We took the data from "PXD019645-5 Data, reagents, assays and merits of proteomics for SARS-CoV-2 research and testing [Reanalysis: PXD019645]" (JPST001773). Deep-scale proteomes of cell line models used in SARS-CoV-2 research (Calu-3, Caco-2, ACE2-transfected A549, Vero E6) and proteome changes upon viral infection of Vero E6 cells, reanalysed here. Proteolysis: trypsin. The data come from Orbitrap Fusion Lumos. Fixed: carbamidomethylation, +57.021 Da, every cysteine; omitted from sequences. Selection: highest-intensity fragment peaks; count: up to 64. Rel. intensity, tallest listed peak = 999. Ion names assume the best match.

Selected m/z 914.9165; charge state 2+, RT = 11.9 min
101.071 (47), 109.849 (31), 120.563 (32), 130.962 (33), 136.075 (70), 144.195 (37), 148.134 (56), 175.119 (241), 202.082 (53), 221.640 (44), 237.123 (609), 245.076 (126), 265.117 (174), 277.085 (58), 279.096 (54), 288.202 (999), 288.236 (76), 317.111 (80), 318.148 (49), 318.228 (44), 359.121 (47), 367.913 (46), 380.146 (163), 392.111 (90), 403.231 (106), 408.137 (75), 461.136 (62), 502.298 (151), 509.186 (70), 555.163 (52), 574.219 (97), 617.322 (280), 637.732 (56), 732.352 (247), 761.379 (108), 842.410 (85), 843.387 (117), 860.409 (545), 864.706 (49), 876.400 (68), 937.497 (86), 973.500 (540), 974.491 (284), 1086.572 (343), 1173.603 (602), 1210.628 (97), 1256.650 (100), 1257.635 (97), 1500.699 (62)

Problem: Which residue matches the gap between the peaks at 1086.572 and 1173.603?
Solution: The distance between the peaks is 87.031, which fits the residue mass of serine (S), 87.032.

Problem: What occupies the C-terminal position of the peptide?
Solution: R, that is, arginine.

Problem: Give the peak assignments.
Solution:
175.119,y1
288.202,y2
403.231,y3
502.298,y4
617.322,y5
732.352,y6
860.409,y7
973.500,y8
1086.572,y9
1173.603,y10
265.117,b2
380.146,b3
509.186,b4
842.410,y7-H2O
843.387,y7-NH3
1256.650,y11-CH4SO
237.123,a2
245.076,internal DE
277.085,internal EM[Oxidation]
279.096,internal YD
359.121,internal QDD
392.111,internal DEM[Oxidation]
408.137,internal YDE
101.071,imm(Q)
136.075,imm(Y)

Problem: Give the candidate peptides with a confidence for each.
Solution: TYDEM[Oxidation]SLIQDDVDLR, 0.99

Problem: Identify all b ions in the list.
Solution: b2, b3 and b4.

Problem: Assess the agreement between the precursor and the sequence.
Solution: We calculate m/z 914.9171, so the error is -0.7 ppm.

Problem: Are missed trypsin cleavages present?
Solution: None.